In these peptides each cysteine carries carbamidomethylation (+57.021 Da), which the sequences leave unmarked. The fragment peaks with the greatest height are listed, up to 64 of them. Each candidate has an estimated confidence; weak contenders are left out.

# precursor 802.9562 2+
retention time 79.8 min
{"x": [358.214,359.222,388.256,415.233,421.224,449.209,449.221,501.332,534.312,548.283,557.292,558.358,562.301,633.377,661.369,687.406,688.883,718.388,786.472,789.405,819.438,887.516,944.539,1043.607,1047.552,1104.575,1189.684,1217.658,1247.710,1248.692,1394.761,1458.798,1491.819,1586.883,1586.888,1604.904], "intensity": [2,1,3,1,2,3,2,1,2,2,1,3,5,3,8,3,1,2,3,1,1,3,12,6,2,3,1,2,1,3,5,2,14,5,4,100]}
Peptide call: LPFGFVGTVEGIIQK
P(correct): 0.99
Theoretical neutral mass: 1603.8974 Da | Precursor error: +0.3 ppm | Share of listed intensity explained: 88% | Bonds covered: 13 of 14 | From protein: TonB-dependent transporter Oar-like beta-barrel domain-containing protein (Fjoh_3841, A5FD66) | Observed mass: 1603.898 Da | Stretches of unproven order: I13-Q14
Fragment annotation: 358.214 [b3] | 388.256 [y3] | 415.233 [b4] | 501.332 [y4] | 548.283 [int(PFGFV)] | 558.358 [y5] | 562.301 [b5] | 633.377 [a6] | 661.369 [b6] | 687.406 [y6] | 688.883 [y13-H2O²⁺] | 718.388 [b7] | 786.472 [y7] | 819.438 [b8] | 887.516 [y8] | 944.539 [y9] | 1043.607 [y10] | 1047.552 [b10] | 1104.575 [b11] | 1217.658 [b12] | 1247.710 [y12] | 1394.761 [y13] | 1458.798 [b14] | 1491.819 [y14] | 1604.904 [precursor]

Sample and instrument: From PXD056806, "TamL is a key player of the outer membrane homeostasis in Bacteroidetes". Material from Flavobacterium johnsoniae was analysed. The sample was digested using trypsin. Source instrument: timsTOF Pro.